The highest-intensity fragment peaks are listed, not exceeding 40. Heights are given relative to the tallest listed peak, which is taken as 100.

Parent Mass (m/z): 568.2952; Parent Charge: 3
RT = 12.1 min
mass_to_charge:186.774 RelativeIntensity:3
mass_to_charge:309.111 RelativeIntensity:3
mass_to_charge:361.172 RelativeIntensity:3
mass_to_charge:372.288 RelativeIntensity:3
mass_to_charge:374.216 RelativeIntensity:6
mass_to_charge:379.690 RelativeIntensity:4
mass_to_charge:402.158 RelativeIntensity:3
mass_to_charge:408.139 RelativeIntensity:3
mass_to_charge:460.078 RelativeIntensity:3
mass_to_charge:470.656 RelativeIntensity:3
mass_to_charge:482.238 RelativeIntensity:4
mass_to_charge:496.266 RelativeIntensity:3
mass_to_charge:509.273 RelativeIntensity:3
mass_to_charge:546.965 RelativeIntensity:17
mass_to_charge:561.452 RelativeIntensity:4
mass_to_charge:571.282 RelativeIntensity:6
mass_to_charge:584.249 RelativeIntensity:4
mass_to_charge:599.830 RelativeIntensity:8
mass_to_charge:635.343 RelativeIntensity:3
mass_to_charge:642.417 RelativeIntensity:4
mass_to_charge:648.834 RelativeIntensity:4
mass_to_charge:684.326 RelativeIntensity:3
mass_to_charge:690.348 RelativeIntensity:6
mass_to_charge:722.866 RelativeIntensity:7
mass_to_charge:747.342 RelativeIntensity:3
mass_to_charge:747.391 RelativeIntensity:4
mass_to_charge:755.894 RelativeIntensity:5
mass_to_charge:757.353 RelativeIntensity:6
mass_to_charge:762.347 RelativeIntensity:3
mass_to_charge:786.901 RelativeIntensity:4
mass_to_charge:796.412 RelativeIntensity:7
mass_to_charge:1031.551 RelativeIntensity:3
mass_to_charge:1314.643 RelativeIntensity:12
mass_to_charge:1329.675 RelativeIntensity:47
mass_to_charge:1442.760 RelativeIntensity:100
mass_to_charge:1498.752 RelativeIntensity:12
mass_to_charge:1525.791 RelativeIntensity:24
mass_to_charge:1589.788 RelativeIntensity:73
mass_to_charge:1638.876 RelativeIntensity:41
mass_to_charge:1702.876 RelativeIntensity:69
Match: IM[+15.9949]LMARLTWASHEK [65%]
Neutral mass: 1701.864 Da
Ion assignments:
374.216	b3+
482.238	y4-H2O+
546.965	precursor-CH4SO+++
571.282	y5+
599.830	y10++
757.353	y6+
786.901	y13-NH3++
1329.675	y11+
1442.760	y12+
1525.791	y13-CH4SO+
1589.788	y13+
1702.876	precursor+

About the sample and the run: The sample derives from Homo sapiens. Proteins were proteolysed with trypsin. Fragmentation was carried out by CID, with timsTOF Pro as the instrument.